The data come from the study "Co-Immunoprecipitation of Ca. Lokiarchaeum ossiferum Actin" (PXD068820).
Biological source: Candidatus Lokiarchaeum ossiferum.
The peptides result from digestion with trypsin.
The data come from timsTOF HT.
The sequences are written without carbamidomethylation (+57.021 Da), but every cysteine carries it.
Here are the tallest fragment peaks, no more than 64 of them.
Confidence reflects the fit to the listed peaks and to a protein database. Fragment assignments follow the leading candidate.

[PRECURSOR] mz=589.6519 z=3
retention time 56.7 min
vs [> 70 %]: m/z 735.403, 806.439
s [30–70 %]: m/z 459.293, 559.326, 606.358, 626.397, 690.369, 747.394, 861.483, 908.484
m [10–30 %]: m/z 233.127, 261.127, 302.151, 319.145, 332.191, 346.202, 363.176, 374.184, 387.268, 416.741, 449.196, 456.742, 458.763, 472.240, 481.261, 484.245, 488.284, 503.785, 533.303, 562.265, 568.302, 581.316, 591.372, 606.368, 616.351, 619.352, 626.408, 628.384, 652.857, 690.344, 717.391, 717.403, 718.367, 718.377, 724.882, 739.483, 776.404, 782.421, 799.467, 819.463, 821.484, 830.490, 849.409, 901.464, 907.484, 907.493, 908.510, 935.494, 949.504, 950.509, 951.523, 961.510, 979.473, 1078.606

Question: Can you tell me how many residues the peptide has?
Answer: Residue count: 16.

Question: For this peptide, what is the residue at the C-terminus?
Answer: K, that is, lysine.

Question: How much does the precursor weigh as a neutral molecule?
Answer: 1765.934 Da, which is the difference m/z − 1.00728 multiplied by 3.

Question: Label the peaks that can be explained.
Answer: 459.293 [y4] | 606.358 [y5 +F] | 735.403 [y6 +E] | 806.439 [y7 +A] | 907.493 [y8 +T] | 559.326 [b5] | 690.369 [b6 +M] | 747.394 [b7 +G] | 961.510 [b9 +LT] | 481.261 [b9^2+] | 717.391 [y6-18] | 718.377 [y6-17] | 652.857 [y12-17^2+] | 782.421 [y14-18^2+] | 302.151 [IMG internal]

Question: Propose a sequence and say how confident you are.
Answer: GKPYIMGLTAEFLAQK (confidence 99%)

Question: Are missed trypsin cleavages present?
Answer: No, none.

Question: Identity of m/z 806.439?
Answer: m/z: 806.439 | Ion: y7 | Description: the last 7 residues (AEFLAQK), charge 1+